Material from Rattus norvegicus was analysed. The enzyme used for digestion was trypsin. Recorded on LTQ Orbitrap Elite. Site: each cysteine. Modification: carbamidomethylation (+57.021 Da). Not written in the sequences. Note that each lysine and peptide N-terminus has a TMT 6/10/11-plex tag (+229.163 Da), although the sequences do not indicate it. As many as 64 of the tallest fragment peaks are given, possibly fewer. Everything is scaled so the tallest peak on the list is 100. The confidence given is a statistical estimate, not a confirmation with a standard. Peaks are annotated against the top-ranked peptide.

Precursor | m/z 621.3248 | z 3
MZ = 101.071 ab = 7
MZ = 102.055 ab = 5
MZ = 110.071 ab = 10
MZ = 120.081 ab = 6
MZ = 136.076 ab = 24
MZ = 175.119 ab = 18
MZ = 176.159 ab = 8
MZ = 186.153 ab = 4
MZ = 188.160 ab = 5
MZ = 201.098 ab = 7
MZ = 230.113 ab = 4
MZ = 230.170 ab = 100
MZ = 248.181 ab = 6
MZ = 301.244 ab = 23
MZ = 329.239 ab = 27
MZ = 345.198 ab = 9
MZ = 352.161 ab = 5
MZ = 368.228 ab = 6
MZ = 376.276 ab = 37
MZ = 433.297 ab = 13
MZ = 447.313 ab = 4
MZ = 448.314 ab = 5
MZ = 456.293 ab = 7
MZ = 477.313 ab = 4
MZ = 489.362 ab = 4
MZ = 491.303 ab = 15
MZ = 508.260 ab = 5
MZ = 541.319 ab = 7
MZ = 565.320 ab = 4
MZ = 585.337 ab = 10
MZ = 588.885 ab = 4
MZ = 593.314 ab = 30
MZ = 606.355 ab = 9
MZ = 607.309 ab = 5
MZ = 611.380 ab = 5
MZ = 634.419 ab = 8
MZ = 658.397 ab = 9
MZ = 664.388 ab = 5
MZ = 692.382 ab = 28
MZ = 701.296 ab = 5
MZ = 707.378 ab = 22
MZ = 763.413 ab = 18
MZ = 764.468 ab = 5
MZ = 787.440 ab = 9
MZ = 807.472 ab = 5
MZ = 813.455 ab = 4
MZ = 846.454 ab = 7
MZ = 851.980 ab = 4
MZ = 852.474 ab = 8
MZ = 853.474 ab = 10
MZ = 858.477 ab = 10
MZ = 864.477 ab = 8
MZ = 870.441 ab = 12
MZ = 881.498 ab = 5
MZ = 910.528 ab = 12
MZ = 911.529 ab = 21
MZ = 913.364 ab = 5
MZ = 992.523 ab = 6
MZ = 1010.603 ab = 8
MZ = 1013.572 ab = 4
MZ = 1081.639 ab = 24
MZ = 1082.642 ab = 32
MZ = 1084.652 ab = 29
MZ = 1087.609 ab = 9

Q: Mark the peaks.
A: 376.276 (y1 +K) | 491.303 (y2 +D) | 707.378 (y4 +SE) | 870.441 (y5 +Y) | 593.314 (b3 +FSE) | 692.382 (b4 +V) | 763.413 (b5 +A) | 992.523 (b7 +TQ) | 846.454 (b6-H2O) | 565.320 (a3) | 664.388 (a4) | 101.071 (Q immonium) | 102.055 (E immonium) | 120.081 (F immonium) | 136.076 (Y immonium) | 230.170 (whole tag)

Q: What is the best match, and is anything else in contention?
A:
* FSEVATQYSEDK 99%

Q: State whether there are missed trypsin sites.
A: No.

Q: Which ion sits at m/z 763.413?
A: m/z 763.413 is labelled b5, which refers to the first 5 residues (FSEVA), charge 1+.

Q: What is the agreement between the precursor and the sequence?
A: Taking 621.3243 as the calculated m/z, the error equals +0.8 ppm.